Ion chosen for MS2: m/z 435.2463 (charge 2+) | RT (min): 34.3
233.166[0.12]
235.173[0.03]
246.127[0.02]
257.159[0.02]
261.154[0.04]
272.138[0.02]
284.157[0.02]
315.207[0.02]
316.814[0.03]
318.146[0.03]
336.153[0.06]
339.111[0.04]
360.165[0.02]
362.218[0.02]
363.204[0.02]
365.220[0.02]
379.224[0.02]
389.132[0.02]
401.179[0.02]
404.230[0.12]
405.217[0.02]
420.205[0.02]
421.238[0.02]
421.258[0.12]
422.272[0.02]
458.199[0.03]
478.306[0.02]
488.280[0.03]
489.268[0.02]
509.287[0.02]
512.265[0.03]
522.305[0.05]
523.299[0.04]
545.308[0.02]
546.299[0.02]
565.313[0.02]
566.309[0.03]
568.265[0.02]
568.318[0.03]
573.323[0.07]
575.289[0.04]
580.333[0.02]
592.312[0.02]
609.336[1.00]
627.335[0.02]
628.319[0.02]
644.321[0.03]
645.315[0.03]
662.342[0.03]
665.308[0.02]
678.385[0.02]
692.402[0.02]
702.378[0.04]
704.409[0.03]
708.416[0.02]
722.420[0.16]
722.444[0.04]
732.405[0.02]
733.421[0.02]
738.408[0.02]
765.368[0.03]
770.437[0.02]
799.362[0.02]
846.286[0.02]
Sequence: FLSTFVR
Confidence: near certain
Modified residues: none
Molecular formula: C42H64N10O10
Monoisotopic mass: 868.4807 Da
Error: -3.0 ppm
Matched intensity: 56%
Bonds covered: 4 of 6
Protein: Chromosomal replication initiator protein DnaA (dnaA, B8GWW5)
Position in protein: 223-229
Species: Caulobacter vibrioides
Observed mass: 868.478 Da
Residues whose order the peaks leave open: F5-R7
Fragment annotation:
mz,ion
233.166,a2+
257.159,y2-NH3+
318.146,internal STF-H2O
336.153,internal STF
404.230,y3-NH3+
421.258,y3+
522.305,y4+
592.312,y5-NH3+
609.336,y5+
704.409,y6-H2O+
722.420,y6+

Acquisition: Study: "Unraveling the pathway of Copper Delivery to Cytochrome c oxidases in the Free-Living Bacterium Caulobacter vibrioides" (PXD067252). Material from Caulobacter vibrioides NA1000 was analysed. Protease used: trypsin. Tandem mass spectra were obtained on timsTOF Pro.